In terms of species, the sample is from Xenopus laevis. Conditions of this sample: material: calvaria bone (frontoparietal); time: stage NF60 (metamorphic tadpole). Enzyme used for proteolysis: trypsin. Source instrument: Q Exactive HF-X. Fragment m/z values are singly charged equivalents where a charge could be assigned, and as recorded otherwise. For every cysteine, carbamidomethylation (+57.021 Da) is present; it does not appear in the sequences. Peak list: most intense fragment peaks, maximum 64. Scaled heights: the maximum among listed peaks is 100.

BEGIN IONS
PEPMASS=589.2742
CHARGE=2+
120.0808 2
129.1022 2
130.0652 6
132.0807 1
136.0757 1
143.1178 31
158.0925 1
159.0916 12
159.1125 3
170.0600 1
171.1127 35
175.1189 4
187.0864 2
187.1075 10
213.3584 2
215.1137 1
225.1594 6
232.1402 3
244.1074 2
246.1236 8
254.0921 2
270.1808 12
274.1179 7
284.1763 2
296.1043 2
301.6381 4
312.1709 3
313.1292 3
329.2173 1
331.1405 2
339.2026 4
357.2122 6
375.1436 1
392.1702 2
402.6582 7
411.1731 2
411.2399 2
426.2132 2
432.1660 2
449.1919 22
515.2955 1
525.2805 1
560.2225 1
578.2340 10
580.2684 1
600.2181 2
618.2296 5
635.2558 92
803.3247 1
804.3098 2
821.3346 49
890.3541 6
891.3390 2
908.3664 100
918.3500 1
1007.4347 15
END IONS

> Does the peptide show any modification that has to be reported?
No, none.

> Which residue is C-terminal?
Arginine (R).

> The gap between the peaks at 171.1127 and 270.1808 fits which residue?
The gap is 99.0681, which matches valine (V), residue mass 99.0684.

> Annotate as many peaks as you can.
m/z 175.1189: y1 +R
m/z 232.1402: y2 +G
m/z 392.1702: y3 +C
m/z 449.1919: y4 +G
m/z 578.2340: y5 +E
m/z 635.2558: y6 +G
m/z 821.3346: y7 +W
m/z 411.1731: y7^2+
m/z 908.3664: y8 +S
m/z 1007.4347: y9 +V
m/z 171.1127: b2 +GL
m/z 270.1808: b3 +V
m/z 357.2122: b4 +S
m/z 158.0925: y1-NH3
m/z 215.1137: y2-NH3
m/z 375.1436: y3-NH3
m/z 432.1660: y4-NH3
m/z 560.2225: y5-H2O
m/z 618.2296: y6-NH3
m/z 803.3247: y7-H2O
m/z 804.3098: y7-NH3
m/z 402.6582: y7-NH3^2+
m/z 890.3541: y8-H2O
m/z 891.3390: y8-NH3
m/z 339.2026: b4-H2O
m/z 525.2805: b5-H2O
m/z 143.1178: a2
m/z 329.2173: a4
m/z 580.2684: p-H2O^2+
m/z 159.1125: VS-CO internal
m/z 187.1075: VS internal
m/z 244.1074: WG internal
m/z 246.1236: SW-CO internal
m/z 274.1179: SW internal
m/z 313.1292: SWG-H2O internal
m/z 331.1405: SWG internal
m/z 159.0916: W immonium

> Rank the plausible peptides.
GLVSWGEGCGR
Posterior probability: 95%